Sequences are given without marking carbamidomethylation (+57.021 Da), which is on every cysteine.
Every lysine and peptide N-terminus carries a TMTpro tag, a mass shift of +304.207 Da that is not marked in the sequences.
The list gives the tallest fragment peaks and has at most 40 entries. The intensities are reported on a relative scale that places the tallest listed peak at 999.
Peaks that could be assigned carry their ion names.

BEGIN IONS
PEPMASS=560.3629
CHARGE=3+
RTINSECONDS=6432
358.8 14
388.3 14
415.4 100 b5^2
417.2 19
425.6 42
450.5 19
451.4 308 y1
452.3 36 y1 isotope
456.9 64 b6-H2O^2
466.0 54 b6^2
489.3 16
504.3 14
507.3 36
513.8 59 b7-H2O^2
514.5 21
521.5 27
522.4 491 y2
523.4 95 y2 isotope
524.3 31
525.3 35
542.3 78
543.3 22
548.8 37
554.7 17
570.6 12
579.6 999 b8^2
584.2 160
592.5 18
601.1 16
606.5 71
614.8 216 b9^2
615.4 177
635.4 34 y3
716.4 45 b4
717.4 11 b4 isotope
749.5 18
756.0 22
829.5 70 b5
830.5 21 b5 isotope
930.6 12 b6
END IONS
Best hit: IQGLITNLAK [confident]
Elemental formula: C64[13C]14H137N15[15N]4O20 | Calculated monoisotopic mass: 1678.0638 Da | Error: +1.8 ppm | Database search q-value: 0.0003 | Measured neutral mass: 1678.067 Da

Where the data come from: Species of origin: Rattus norvegicus. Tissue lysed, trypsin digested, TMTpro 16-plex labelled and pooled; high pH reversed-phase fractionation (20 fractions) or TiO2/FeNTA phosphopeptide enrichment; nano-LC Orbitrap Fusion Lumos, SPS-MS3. Conditions of this sample: strain: Sprague Dawley; material: supraoptic nucleus (neuronal cell bodies); group: treatments mixed within TMT plex: control and 48 h water deprivation; fraction: 12. Proteins were proteolysed with trypsin. The spectra come from Orbitrap Fusion Lumos, and fragmentation was by CID. Expect fragment mass errors of up to 0.5 m/z.